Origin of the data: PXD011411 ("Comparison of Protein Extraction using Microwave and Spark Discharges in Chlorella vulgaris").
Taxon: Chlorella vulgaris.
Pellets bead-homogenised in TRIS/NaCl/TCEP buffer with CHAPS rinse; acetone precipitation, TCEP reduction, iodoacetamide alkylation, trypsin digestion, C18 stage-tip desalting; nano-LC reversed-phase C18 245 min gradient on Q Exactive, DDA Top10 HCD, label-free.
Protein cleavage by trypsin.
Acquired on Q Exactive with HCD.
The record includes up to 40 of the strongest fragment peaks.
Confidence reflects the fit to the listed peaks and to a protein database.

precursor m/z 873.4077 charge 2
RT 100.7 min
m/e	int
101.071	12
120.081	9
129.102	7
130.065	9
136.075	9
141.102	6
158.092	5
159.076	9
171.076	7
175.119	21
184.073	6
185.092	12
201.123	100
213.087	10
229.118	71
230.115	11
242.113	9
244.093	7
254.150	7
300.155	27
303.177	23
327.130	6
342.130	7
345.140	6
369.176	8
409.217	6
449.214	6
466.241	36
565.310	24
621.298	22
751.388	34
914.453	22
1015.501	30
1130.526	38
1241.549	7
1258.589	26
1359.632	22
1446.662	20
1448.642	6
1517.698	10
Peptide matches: {"DIASTQDTYWVYGAR": 0.99}
Modifications: none
Calculated mass: 1744.8057 Da
Error: -2.8 ppm
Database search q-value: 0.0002
Protein match: Uncharacterized protein (D9Q98_005660, A0A9D4TMD6)
Residues: 260-274
Observed mass: 1744.801 Da
Residues the ladder does not order: D1-I2, G13-A14
Peak annotations:
- 101.071: Imm-Q
- 136.075: Imm-Y
- 158.092: y(1)-NH3
- 159.076: int AS
- 175.119: y(1)
- 201.123: a(2)
- 229.118: b(2)
- 230.115: int TQ
- 244.093: int QD
- 300.155: b(3)
- 303.177: y(3)
- 327.130: int TQD-H2O
- 345.140: int TQD
- 369.176: b(4)-H2O
- 449.214: y(4)-NH3
- 466.241: y(4)
- 565.310: y(5)
- 751.388: y(6)
- 914.453: y(7)
- 1015.501: y(8)
- 1130.526: y(9)
- 1241.549: y(10)-NH3
- 1258.589: y(10)
- 1359.632: y(11)
- 1446.662: y(12)
- 1517.698: y(13)